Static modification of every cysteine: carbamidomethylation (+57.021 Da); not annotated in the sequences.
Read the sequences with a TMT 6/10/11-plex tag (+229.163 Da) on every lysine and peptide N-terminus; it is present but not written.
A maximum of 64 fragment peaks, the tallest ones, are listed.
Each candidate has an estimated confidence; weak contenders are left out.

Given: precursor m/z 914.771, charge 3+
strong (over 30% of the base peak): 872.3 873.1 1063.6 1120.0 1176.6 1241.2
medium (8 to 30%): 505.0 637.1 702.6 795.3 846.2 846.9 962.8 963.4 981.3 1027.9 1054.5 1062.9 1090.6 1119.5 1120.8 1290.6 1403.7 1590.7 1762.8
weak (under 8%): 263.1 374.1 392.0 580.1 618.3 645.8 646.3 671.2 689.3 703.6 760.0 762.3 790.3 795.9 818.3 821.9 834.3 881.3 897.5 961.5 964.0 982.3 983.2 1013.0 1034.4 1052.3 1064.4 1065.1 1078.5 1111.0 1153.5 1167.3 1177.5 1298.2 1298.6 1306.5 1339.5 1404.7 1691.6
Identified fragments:
263.1  y2+
392.0  y3+
505.0  y4+
618.3  y5+
689.3  y6+
818.3  y7+
981.3  y8+
1052.3  y9+
1153.5  y10+
1339.5  y12+
961.5  b7+
1090.6  b8+
1290.6  b10+
1403.7  b11+
702.6  b11++
760.0  b12++
795.3  b13++
846.2  b14++
881.3  b15++
962.8  b16++
1027.9  b17++
1062.9  b18++
1120.0  b19++
1176.6  b20++
1298.2  b22++
374.1  y3-H2O+
671.2  y6-H2O+
1034.4  y9-H2O+
872.3  b15-H2O++
1054.5  b18-H2O++ or b18-NH3++
982.3  y8+ isotope
1404.7  b11+ isotope
Best match: ASDESELESLLDATAYEALLEDE, strong, 90%
Chemical formula: C114[13C]4H185N24[15N]O49; Theoretical neutral mass: 2741.2858 Da; Intensity explained: 55%; Backbone bonds with an ion: 15 of 22; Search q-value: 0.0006; Precursor neutral mass: 2741.291 Da

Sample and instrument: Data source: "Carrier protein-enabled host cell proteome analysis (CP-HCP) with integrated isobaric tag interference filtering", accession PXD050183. Derived from Escherichia coli. Experimental condition: strain: DH5-alpha; material: cell lysate digest; medium: LB broth. Digest: trypsin. These are CID spectra acquired on Orbitrap Fusion. Fragment m/z values are accurate only to about 0.5.